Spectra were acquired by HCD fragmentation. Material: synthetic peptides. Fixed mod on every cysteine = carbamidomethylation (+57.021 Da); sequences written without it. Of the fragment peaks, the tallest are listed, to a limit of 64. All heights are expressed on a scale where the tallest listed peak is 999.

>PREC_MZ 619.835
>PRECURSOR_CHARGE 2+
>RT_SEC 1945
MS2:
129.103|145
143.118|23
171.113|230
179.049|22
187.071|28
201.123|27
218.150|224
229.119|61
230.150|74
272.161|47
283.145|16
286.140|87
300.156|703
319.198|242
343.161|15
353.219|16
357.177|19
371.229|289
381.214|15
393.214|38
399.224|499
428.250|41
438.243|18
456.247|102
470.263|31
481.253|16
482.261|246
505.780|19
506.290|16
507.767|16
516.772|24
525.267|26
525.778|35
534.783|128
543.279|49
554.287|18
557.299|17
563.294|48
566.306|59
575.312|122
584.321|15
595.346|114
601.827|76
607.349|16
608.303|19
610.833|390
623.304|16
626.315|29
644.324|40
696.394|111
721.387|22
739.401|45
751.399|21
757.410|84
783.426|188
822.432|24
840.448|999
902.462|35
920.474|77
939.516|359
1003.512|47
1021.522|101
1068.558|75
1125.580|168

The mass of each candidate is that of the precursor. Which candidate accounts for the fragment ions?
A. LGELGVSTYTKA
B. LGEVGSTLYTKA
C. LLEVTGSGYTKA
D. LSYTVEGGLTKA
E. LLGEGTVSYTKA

Result: B, LGEVGSTLYTKA.

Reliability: confident
Peaks accounted for: 840.448 is y8 | 300.156 is b3 | 399.224 is b4 | 610.833 is precursor-H2O²⁺ | 939.516 is y9 | 371.229 is a4 | 482.261 is y4 | 319.198 is y3 | 171.113 is b2 | 218.150 is y2 | 783.426 is y7 | 1125.580 is y11 | 534.783 is y10²⁺ | 575.312 is b11²⁺ | 595.346 is y5 | 696.394 is y6 | 456.247 is b5 | 1021.522 is b10 | 286.140 is int. GEV | 757.410 is b8 | 920.474 is b9 | 1068.558 is y10 | 230.150 is int. TK | 229.119 is int. EV | 566.306 is b11-H2O²⁺ | 543.279 is b6 | 563.294 is y11²⁺ | 272.161 is a3 | 1003.512 is b10-H2O | 739.401 is b8-H2O | 428.250 is a5 | 644.324 is b7 | 393.214 is int. YTK | 902.462 is b9-H2O | 525.778 is y10-H2O²⁺ | 470.263 is y9²⁺ | 626.315 is b7-H2O | 187.071 is int. GE | 201.123 is y2-NH3 | 525.267 is b6-H2O | 822.432 is y8-H2O | 143.118 is a2 | 554.287 is y11-H2O²⁺ | 343.161 is int. GEVG | 381.214 is b4-H2O